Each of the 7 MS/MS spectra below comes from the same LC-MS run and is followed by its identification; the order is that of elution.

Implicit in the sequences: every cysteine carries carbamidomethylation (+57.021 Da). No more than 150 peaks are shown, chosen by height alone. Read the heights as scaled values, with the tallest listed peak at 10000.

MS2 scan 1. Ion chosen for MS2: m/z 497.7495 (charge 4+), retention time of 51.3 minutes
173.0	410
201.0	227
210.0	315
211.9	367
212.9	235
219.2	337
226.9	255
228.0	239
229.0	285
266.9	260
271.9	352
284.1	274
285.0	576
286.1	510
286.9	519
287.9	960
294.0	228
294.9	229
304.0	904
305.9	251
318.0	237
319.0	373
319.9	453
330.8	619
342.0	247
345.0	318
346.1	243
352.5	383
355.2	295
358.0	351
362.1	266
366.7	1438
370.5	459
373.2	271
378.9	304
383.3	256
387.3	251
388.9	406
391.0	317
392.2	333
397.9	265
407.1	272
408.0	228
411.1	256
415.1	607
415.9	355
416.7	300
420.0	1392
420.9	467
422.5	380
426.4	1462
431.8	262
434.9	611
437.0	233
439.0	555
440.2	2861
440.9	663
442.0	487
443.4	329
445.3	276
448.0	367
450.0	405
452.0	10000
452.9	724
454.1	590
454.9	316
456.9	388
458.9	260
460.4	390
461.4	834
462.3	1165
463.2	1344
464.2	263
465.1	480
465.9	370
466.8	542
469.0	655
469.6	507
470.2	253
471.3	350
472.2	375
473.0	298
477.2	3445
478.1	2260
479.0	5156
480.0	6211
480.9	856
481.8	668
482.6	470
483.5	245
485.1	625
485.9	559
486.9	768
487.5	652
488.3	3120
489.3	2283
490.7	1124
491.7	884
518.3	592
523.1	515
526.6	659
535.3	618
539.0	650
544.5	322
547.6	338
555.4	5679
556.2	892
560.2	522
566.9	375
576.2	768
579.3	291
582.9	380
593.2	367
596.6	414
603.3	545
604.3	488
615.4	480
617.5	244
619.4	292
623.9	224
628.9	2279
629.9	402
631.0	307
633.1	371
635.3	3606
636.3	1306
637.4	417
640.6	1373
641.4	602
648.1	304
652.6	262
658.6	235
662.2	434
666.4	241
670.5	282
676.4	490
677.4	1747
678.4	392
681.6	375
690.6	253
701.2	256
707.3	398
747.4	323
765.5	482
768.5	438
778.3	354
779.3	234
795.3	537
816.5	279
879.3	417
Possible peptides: {"VRDTYPFGVDPVWHGSR": 0.99}
Monoisotopic mass: 1986.9700 Da | Precursor mass error: -0.6 ppm | Backbone bonds with an ion: 4 of 16
Assignments: 477.2: y(8)^2, 555.4: y(10)^2, 628.9: y(11)^2, 677.4: y(12)^2, 452.0: y(12)^3, 635.3: b(5), 366.7: b(6)^2, 440.2: b(7)^2, 420.0: y(7)^2 or y(11)^3, 636.3: b(5) isotope

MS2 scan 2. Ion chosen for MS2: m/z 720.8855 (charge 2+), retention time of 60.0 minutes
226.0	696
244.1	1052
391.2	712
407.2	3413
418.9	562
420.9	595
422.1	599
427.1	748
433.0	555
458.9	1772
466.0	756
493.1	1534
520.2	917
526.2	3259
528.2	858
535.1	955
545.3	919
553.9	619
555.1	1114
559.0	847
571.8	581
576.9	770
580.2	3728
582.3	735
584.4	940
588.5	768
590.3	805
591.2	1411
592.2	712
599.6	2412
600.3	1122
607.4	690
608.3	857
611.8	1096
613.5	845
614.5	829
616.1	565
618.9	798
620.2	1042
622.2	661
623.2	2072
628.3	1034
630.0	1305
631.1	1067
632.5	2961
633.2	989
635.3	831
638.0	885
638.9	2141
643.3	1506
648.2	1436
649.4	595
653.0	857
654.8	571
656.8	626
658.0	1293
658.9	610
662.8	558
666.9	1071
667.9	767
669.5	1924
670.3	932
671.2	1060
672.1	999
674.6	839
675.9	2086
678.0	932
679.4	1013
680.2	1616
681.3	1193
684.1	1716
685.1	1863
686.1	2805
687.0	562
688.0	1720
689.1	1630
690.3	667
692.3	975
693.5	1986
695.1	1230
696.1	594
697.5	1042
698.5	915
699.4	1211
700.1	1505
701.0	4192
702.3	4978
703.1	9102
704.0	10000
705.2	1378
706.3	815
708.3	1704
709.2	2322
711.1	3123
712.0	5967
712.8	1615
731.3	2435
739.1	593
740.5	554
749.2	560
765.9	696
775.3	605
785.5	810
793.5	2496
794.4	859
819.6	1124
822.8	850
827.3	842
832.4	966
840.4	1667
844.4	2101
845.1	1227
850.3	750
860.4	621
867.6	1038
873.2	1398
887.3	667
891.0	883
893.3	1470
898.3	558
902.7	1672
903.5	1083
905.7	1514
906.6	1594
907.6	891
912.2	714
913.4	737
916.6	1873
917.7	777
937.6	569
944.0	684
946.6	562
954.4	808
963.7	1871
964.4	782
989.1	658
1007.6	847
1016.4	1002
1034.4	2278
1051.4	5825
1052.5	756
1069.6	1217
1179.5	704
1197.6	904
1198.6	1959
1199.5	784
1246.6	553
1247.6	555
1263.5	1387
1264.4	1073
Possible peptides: {"LEEYITTALYPK": 0.99}
Monoisotopic mass: 1439.7548 Da | Precursor mass error: +1.1 ppm | Backbone bonds with an ion: 9 of 11
Assignments: 244.1: y(2), 407.2: y(3), 520.2: y(4), 591.2: y(5), 692.3: y(6), 793.5: y(7), 906.6: y(8), 1069.6: y(9), 1198.6: y(10), 535.1: b(4), 648.2: b(5), 850.3: b(7), 1034.4: b(9), 1197.6: b(10), 731.3: b(6)-H2O, 832.4: b(7)-H2O, 1179.5: b(10)-H2O, 712.0: parent-H2O^2, 592.2: y(5) isotope, 649.4: b(5) isotope, 794.4: y(7) isotope, 907.6: y(8) isotope, 1199.5: y(10) isotope

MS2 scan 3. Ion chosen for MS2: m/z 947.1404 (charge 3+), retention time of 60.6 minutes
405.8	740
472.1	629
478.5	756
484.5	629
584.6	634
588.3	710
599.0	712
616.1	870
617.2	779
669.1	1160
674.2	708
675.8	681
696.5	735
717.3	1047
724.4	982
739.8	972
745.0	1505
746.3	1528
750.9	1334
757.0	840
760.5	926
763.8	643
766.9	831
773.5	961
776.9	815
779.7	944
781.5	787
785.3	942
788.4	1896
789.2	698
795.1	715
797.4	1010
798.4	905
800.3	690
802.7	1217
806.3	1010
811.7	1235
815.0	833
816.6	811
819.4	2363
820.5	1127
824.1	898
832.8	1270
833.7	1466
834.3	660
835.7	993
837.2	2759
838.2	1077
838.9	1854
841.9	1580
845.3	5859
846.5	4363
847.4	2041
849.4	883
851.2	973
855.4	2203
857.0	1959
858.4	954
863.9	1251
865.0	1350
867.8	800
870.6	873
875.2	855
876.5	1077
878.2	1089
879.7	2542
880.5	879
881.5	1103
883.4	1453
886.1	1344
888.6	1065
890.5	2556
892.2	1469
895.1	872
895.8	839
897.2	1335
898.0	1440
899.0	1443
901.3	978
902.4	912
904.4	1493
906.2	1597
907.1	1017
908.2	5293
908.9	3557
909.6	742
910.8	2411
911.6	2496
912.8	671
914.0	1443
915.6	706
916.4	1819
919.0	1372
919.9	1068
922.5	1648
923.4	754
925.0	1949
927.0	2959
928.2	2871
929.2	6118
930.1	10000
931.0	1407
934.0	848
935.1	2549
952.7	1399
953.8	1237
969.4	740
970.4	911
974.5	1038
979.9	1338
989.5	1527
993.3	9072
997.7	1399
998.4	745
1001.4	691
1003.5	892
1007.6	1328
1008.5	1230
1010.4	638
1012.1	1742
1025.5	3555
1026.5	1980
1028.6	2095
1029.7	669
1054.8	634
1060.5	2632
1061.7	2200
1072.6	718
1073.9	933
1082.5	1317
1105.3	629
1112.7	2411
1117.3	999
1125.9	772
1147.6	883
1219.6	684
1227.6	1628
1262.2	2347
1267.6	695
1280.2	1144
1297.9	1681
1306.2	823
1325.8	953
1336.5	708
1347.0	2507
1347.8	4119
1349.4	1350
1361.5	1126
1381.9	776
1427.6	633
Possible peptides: {"LSLTSNPAAGLGPGAAGDAASGSAGAEEAAAVK": 0.90}
Monoisotopic mass: 2838.3995 Da | Precursor mass error: -0.1 ppm | Backbone bonds with an ion: 16 of 32
Assignments: 588.3: y(6), 717.3: y(7), 788.4: y(8), 845.3: y(9), 916.4: y(10), 1003.5: y(11), 1060.5: y(12), 1147.6: y(13), 879.7: y(21)^2, 908.2: y(22)^2, 993.3: y(24)^2, 1028.6: y(25)^2, 1112.7: y(27)^2, 855.4: b(9), 1025.5: b(11), 1082.5: b(12), 811.7: b(19)^2, 890.5: b(21)^2, 919.0: b(22)^2, 1262.2: b(30)^2, 1297.9: b(31)^2, 1219.6: b(14)-NH3, 766.9: y(18)^2 or b(18)-H2O^2, 789.2: y(8) isotope

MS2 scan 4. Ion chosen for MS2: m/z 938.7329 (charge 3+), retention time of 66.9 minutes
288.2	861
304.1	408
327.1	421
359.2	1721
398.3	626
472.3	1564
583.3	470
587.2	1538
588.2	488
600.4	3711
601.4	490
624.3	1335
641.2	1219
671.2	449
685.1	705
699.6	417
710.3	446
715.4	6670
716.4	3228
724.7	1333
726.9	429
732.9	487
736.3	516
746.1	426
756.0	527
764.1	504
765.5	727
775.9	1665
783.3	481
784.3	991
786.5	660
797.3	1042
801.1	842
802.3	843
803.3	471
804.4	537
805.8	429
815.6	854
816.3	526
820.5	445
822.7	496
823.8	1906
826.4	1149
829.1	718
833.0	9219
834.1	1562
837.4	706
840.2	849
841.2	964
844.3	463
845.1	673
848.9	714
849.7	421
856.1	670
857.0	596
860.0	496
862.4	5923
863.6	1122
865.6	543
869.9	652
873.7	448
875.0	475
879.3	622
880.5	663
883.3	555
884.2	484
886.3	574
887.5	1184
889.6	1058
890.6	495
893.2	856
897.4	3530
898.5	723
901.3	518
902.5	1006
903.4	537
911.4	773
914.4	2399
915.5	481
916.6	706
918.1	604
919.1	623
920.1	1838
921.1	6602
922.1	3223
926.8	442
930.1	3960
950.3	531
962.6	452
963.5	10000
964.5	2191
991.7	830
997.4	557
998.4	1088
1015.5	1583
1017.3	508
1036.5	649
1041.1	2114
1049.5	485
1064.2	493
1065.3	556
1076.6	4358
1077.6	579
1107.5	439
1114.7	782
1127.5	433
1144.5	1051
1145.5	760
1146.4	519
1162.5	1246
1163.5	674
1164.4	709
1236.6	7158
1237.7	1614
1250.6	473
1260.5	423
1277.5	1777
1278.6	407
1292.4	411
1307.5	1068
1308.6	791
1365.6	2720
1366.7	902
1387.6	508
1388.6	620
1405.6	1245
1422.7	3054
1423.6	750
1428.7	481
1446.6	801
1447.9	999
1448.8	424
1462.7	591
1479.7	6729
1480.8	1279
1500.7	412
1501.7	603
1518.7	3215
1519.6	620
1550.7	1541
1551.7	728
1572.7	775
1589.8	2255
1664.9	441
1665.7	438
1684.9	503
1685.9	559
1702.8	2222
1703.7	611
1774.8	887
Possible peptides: {"DLDQEYEGNVEATGEDFSVEPADER": 0.90}
Monoisotopic mass: 2813.1788 Da | Precursor mass error: -0.7 ppm | Backbone bonds with an ion: 10 of 24
Assignments: 304.1: y(2), 587.2: y(5), 815.6: y(7), 902.5: y(8), 1049.5: y(9), 1164.4: y(10), 1107.5: y(20)^2, 472.3: b(4), 893.2: b(7), 950.3: b(8), 1446.6: b(13)-H2O, 1041.1: b(19)-H2O^2, 588.2: y(5) isotope, 903.4: y(8) isotope

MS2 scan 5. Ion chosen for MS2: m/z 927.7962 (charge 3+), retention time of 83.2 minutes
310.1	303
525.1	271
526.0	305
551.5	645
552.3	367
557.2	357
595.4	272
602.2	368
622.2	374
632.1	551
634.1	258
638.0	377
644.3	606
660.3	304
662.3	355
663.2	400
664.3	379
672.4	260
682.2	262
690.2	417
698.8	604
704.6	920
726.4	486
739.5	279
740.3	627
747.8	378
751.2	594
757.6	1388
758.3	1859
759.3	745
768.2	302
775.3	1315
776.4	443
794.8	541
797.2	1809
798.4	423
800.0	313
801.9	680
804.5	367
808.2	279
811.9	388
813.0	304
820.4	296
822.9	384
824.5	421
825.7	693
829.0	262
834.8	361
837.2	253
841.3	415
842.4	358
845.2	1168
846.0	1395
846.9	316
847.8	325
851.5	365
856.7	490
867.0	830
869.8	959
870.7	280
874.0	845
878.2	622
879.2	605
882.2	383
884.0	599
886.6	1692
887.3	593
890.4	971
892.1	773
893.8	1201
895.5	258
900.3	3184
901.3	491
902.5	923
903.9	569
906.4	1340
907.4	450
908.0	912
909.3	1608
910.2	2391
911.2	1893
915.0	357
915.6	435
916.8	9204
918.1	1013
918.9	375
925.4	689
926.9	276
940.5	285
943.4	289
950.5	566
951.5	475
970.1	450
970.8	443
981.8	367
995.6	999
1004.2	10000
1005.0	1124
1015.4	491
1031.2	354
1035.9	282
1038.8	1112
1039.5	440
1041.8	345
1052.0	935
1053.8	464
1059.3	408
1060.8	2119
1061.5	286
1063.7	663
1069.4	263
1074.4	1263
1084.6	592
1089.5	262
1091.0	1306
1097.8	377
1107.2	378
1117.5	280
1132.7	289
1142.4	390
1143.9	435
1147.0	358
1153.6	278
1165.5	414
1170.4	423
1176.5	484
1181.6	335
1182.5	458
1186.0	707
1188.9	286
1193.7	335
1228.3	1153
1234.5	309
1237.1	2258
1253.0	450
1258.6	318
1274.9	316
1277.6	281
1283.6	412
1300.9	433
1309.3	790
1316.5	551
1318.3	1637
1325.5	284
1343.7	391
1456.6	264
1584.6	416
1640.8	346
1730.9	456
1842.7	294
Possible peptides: {"NTTTMLLPSDAGNPSSMIAQSLQIYK": 0.90}
Monoisotopic mass: 2780.3725 Da | Precursor mass error: -2.0 ppm | Backbone bonds with an ion: 9 of 25
Assignments: 310.1: y(2), 551.5: y(4), 950.5: y(8), 1063.7: y(9), 1004.2: y(19)^2, 1060.8: y(20)^2, 662.3: b(6), 775.3: b(7), 1074.4: b(10), 1316.5: b(13), 916.8: b(18)^2, 1318.3: b(25)^2, 758.3: b(7)-NH3, 1052.0: y(20)-NH3^2 or y(20)-H2O^2, 759.3: b(7)-NH3 isotope, 776.4: b(7) isotope

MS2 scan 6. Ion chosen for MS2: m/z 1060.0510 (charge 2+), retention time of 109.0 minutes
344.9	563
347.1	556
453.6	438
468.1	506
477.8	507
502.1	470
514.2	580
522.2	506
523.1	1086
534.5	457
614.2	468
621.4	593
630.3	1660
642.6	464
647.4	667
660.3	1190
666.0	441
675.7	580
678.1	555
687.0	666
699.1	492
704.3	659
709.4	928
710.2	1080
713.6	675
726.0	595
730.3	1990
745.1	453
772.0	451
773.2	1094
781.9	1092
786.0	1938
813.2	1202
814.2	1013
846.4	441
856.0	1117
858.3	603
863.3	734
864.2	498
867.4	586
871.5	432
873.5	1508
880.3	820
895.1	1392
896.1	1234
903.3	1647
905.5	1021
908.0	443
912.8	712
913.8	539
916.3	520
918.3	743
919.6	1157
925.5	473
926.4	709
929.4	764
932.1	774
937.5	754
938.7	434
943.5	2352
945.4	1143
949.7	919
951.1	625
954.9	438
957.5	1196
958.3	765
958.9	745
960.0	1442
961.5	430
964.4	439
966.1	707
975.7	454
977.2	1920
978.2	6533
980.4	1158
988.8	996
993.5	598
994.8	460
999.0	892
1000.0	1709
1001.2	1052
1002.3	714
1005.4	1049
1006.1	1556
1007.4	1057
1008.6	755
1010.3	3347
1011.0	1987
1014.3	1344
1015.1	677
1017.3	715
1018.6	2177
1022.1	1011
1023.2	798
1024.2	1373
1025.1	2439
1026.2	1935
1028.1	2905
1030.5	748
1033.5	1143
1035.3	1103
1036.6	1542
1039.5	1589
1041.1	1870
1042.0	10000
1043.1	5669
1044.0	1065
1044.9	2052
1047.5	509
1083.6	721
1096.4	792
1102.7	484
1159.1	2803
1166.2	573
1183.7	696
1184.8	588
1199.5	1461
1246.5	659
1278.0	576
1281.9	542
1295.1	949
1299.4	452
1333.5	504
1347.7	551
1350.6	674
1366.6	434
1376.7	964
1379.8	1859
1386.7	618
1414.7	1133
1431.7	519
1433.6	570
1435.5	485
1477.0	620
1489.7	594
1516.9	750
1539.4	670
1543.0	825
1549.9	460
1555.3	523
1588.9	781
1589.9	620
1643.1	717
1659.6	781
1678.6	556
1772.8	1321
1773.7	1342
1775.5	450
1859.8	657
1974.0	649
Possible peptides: {"DTNSLLEFYYSVGGLLSLK": 0.99}
Monoisotopic mass: 2118.0885 Da | Precursor mass error: -0.5 ppm | Backbone bonds with an ion: 11 of 18
Assignments: 347.1: y(3), 630.3: y(6), 873.5: y(9), 1036.6: y(10), 1199.5: y(11), 1588.9: y(14), 895.1: y(16)^2, 773.2: b(7), 1083.6: b(9), 1246.5: b(10), 1333.5: b(11), 1489.7: b(13), 1659.6: b(15), 1772.8: b(16), 1859.8: b(17), 1018.6: y(10)-H2O, 514.2: b(5)-NH3, 903.3: b(8)-NH3, 1414.7: b(12)-H2O, 1589.9: y(14) isotope, 1773.7: b(16) isotope

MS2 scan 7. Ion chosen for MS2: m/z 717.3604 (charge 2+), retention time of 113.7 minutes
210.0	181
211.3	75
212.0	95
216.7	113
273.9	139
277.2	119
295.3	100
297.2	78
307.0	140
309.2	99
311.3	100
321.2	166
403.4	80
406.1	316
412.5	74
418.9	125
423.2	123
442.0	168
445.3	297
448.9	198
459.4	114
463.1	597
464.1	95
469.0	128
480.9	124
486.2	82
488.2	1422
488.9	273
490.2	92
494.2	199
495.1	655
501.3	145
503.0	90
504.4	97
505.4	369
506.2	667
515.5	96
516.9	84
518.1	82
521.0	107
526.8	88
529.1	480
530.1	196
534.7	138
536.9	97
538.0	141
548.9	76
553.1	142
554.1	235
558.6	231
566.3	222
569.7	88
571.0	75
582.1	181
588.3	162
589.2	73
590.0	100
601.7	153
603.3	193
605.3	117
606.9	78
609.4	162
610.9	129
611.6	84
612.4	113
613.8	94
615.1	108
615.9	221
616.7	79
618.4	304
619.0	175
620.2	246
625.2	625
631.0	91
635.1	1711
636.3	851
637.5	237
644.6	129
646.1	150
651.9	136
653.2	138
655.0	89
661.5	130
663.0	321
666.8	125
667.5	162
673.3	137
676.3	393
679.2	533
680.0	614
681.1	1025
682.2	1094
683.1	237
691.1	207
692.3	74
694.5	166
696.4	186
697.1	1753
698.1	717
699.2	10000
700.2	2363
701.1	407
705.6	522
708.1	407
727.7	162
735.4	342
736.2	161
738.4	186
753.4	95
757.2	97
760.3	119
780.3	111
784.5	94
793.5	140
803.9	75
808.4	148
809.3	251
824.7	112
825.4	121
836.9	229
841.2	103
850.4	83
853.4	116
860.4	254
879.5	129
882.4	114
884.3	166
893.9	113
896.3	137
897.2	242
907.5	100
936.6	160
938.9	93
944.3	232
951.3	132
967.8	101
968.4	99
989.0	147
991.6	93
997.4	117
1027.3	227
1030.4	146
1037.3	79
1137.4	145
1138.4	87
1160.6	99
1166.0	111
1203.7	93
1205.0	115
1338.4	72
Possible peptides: {"(pyro)-QVVSEVAEATSALF": 0.90}
Monoisotopic mass: 1432.7086 Da | Precursor mass error: -1.6 ppm | Backbone bonds with an ion: 1 of 13
Assignments: 809.3: y(8), 625.2: b(6), 679.2: b(7)-NH3

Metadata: Protease: trypsin. Fragmented using CID. Fragment masses are of low resolution, good to about 0.5 m/z.